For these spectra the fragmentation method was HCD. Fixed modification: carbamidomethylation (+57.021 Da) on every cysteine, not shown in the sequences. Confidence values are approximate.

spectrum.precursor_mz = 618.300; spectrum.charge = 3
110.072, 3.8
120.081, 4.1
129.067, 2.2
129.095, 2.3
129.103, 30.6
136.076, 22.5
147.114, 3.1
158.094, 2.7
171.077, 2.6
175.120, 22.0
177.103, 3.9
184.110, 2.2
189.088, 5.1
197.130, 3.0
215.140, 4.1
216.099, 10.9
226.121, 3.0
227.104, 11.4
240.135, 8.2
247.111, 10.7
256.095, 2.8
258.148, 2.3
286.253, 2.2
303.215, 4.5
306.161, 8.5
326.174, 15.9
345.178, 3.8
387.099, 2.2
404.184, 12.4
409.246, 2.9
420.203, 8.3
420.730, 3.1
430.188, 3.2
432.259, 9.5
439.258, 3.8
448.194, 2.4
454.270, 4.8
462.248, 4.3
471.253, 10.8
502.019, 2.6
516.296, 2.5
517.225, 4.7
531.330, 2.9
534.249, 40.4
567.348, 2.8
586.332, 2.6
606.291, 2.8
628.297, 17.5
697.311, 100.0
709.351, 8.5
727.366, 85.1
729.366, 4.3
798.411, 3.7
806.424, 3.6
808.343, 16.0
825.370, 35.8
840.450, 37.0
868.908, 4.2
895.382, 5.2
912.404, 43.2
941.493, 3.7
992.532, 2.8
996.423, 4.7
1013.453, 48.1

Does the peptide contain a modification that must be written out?
No, none.

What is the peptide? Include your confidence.
GSEKPEVITSQYNNMR
Estimated confidence: probable, 90%

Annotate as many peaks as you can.
136.076 imm. Y
158.094 y1-NH3+
171.077 int. TS-H2O
175.120 y1+
189.088 int. TS
197.130 int. IT-H2O
215.140 int. IT
216.099 int. SQ
227.104 int. PE
240.135 int. EK-H2O
256.095 b3-H2O+
258.148 int. EK
306.161 y2+
326.174 int. PEV
345.178 int. SEK
420.203 y3+
420.730 b8++
439.258 int. PEVI
448.194 y7-NH3++
454.270 int. KPEV
462.248 b9-H2O++
471.253 b9++
517.225 y4-NH3+
534.249 y4+
628.297 b6+
697.311 y5+
709.351 b7-H2O+
727.366 b7+
808.343 y6-NH3+
825.370 y6+
840.450 b8+
895.382 y7-NH3+
912.404 y7+
941.493 b9+
996.423 y8-NH3+
1013.453 y8+

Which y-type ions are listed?
y1, y2, y3, y4, y5, y6, y7 and y8.

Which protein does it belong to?
Bone morphogenetic protein 1 (BMP1, P13497), residues 667 to 682.

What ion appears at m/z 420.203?
m/z 420.203 corresponds to y3+, i.e. the last 3 residues (NMR), charge 1+.

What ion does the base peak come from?
m/z 697.311 is y5+: the last 5 residues (YNNMR), charge 1+.